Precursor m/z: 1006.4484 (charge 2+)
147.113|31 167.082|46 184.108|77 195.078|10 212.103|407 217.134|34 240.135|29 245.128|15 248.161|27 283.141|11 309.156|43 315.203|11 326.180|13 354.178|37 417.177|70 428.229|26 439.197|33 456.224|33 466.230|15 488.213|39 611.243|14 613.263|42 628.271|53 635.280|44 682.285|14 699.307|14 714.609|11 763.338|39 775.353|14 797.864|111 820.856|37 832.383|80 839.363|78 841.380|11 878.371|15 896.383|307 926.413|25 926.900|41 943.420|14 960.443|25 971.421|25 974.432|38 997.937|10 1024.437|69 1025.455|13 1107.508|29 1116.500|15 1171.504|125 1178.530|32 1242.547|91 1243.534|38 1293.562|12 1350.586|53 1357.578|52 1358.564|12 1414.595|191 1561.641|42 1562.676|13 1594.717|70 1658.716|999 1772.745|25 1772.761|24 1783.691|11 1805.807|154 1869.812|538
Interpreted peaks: 147.113 is y1 +K, 248.161 is y2 +T, 466.230 is y3 +W[Dioxidation], 613.263 is y4 +M[Oxidation], 839.363 is y6 +PE, 896.383 is y7 +G, 1024.437 is y8 +Q, 1171.504 is y9 +F, 1242.547 is y10 +A, 1357.578 is y11 +D, 1414.595 is y12 +G, 1658.716 is y14 +PF, 1772.761 is y15 +N, 1869.812 is y16 +P, 240.135 is b3 +AAP, 354.178 is b4 +N, 841.380 is b9, 1116.500 is b11 +FQ, 832.383 is y7-CH4SO, 878.371 is y7-H2O, 960.443 is y8-CH4SO, 1107.508 is y9-CH4SO, 1594.717 is y14-CH4SO, 820.856 is y14-H2O++, 1805.807 is y16-CH4SO, 926.413 is y16-H2O++, 926.900 is y16-NH3++, 971.421 is b10-NH3, 326.180 is a4, 997.937 is precursor-NH3++, 184.108 is int(PN-CO), 212.103 is int(PN), 217.134 is int(PF-CO), 245.128 is int(PF), 283.141 is int(APN), 309.156 is int(PNP), 417.177 is int(PFGD), 456.224 is int(PNPF), 488.213 is int(PFGDA), 628.271 is int(PNPFGD), 635.280 is int(PFGDAF)
Call: AAPNPFGDAFQGPEM[Oxidation]W[Dioxidation]TK, high
Modifications: oxidation on M15 and dioxidation on W16
Elemental formula: C90H126N22O29S
Mass error: +2.0 ppm
Backbone bonds with an ion: 14 of 17
Measured neutral mass: 2010.882 Da
Order not shown by the fragments: P5-F6, P13-E14

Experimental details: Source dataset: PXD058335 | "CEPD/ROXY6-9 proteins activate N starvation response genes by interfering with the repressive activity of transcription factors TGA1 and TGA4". This sample is of Arabidopsis thaliana origin. The sample: strain: Col-0; material: root; treatment: biotin 150 µM, 1 h; extract: streptavidin pull-down of biotinylated proteins. Protein cleavage by trypsin. The mass spectrometer used for acquisition was Q Exactive HF. Fragment peaks have been charge-reduced to 1+ wherever their charge could be determined.